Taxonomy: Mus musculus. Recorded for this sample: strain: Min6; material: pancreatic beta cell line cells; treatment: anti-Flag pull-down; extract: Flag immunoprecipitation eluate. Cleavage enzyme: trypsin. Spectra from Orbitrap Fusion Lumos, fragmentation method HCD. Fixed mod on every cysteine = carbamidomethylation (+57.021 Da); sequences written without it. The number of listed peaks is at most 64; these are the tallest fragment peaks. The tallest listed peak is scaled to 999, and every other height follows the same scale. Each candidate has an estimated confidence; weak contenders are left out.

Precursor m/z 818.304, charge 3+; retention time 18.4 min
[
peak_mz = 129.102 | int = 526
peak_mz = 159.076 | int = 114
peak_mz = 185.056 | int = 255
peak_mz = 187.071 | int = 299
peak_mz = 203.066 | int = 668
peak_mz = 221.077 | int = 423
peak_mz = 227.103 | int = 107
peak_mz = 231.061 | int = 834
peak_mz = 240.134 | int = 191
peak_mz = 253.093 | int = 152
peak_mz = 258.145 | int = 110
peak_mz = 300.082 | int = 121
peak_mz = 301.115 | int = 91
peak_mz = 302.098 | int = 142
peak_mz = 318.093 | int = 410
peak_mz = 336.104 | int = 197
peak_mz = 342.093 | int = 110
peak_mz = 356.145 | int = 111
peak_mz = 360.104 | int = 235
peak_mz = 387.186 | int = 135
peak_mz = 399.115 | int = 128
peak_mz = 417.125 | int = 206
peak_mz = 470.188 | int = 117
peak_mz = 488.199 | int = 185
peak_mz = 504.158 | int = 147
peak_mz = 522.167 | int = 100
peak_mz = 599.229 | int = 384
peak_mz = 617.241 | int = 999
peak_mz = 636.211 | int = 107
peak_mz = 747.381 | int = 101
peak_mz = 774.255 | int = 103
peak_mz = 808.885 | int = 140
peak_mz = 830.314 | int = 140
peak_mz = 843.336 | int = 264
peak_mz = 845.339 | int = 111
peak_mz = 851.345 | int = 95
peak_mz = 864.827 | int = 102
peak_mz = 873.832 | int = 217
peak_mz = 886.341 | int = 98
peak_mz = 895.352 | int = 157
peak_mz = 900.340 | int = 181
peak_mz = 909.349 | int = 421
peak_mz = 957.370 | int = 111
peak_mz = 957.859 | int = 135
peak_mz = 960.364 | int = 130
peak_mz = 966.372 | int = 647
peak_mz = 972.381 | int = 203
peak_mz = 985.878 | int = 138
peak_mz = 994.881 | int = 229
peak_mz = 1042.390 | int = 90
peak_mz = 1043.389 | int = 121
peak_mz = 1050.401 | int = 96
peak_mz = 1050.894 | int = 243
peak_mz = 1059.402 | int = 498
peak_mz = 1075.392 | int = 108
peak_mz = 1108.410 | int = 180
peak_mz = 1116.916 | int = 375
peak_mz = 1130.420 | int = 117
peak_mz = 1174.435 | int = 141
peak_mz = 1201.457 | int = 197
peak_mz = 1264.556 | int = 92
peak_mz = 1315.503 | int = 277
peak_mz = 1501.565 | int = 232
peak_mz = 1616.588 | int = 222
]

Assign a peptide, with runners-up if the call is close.
#1 DDEKEPEEGEDDRDSANGEDDS: very high, 99%

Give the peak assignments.
y2 = 221.077 | y3 = 336.104 | y5 = 522.167 | y6 = 636.211 | b2 = 231.061 | b3 = 360.104 | b4 = 488.199 | b5 = 617.241 | b7 = 843.336 | b8 = 972.381 | b14^2 = 830.314 | b15^2 = 873.832 | b16^2 = 909.349 | b17^2 = 966.372 | b18^2 = 994.881 | b19^2 = 1059.402 | b20^2 = 1116.916 | b21^2 = 1174.435 | y3-H2O = 318.093 | y5-H2O = 504.158 | b3-H2O = 342.093 | b4-H2O = 470.188 | b5-H2O = 599.229 | b15-H2O^2 = 864.827 | b16-H2O^2 = 900.340 | b17-H2O^2 = 957.370 | b17-NH3^2 = 957.859 | b18-H2O^2 = 985.878 | b19-H2O^2 = 1050.401 | b19-NH3^2 = 1050.894 | b20-NH3^2 = 1108.410 | a2 = 203.066 | internal SA = 159.076 | internal EG = 187.071 | internal EP = 227.103 | internal EK-H2O = 240.134 | internal EK = 258.145 | internal NGE = 301.115 | internal GED = 302.098 | internal EPE = 356.145 | internal EKE = 387.186 | internal GEDD = 417.125

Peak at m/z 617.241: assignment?
The ion b5 gives the peak at m/z 617.241; it corresponds to the first 5 residues (DDEKE), charge 1+.